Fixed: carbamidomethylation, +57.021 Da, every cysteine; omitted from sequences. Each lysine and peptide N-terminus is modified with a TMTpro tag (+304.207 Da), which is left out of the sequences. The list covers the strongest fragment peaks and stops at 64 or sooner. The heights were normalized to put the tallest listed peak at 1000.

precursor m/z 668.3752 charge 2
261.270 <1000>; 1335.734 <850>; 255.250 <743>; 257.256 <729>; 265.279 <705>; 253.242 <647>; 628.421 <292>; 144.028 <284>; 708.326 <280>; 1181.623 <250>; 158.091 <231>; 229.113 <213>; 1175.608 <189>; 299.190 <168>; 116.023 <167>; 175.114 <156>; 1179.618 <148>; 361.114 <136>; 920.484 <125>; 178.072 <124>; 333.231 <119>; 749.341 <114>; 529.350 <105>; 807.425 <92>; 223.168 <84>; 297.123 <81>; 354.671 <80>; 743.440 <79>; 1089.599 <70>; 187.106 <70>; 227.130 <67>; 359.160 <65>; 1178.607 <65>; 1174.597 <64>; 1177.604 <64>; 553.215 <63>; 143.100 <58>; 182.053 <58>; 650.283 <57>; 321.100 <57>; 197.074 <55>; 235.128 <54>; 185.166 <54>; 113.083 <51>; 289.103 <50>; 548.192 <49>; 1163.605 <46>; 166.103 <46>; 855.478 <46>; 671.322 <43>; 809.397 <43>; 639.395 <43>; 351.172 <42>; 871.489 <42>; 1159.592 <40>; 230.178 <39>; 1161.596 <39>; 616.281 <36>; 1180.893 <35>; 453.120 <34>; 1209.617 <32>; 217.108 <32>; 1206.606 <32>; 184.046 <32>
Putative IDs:
- CQDVIVAAR 0.90
PTMs: only the fixed ones
Chemical formula: C50[13C]7H99N15[15N]2O17S
Monoisotopic mass: 1334.7301 Da
Matched intensity: 20%
From protein: Centromere/kinetochore protein zw10 homolog (Zw10, G3ILM5)
Position in protein: 404-412
Taxon: Cricetulus griseus
Neutral mass: 1334.736 Da
Peaks accounted for:
y1-NH3: 158.091
y5: 529.350
y6: 628.421
b3: 708.326
y7: 743.440
y8: 871.489
b5: 920.484
precursor: 1335.734

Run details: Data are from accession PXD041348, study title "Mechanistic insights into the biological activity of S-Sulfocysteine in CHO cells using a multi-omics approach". The sample was sourced from Cricetulus griseus. Protein cleavage by trypsin. Data were collected on timsTOF Pro.